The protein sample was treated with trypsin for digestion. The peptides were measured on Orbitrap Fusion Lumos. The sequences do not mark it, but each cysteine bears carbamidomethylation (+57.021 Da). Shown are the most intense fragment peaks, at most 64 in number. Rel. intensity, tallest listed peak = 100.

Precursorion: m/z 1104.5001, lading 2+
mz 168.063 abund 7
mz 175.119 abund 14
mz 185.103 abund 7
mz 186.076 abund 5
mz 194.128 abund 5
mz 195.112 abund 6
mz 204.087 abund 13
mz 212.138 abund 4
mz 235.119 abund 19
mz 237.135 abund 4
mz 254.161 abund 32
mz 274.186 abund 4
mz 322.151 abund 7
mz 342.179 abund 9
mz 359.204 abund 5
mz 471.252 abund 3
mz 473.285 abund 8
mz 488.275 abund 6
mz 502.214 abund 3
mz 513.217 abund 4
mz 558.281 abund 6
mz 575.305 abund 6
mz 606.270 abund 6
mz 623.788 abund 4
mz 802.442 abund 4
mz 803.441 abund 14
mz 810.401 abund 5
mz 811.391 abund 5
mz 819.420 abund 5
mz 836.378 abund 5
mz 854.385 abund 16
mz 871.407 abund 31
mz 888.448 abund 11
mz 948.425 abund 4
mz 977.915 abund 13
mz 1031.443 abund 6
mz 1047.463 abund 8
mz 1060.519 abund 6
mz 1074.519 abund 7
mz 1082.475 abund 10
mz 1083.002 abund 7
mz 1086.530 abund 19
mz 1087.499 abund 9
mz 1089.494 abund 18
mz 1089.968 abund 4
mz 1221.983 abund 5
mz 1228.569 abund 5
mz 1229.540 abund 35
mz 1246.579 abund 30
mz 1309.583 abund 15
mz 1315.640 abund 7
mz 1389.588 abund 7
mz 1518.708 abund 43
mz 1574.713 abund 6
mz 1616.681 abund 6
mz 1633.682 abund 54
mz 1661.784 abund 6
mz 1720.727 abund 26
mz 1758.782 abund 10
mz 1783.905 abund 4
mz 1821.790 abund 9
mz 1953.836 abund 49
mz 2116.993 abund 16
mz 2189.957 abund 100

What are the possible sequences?
PRPHSPFCPTCPPASCPSR - very strong

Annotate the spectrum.
1633.68 (y14) | 1229.54 (y11) | 254.16 (b2) | 871.41 (y8) | 1720.73 (y15) | 854.39 (y8-NH3) | 175.12 (y1) | 977.92 (y17++) | 342.18 (y3-NH3) | 1047.46 (y18-NH3++) | 1389.59 (y12) | 322.15 (int. PHS) | 558.28 (b5-NH3) | 1616.68 (y14-NH3) | 606.27 (y5) | 1031.44 (y9) | 488.28 (b4) | 575.31 (b5) | 819.42 (b7) | 359.20 (y3) | 836.38 (b15-H2O++) | 237.14 (b2-NH3) | 502.21 (y4-NH3) | 471.25 (b4-NH3)

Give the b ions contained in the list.
b2, b4, b5 and b7.

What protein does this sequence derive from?
Uncharacterized protein (g.27450, A0A1B6GDH3, Cuerna arida), residues 3 to 21 (other genes whose proteins hold it: 1).

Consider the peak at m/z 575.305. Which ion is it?
For m/z 575.305, the assignment is b5: the first 5 residues (PRPHS), charge 1+.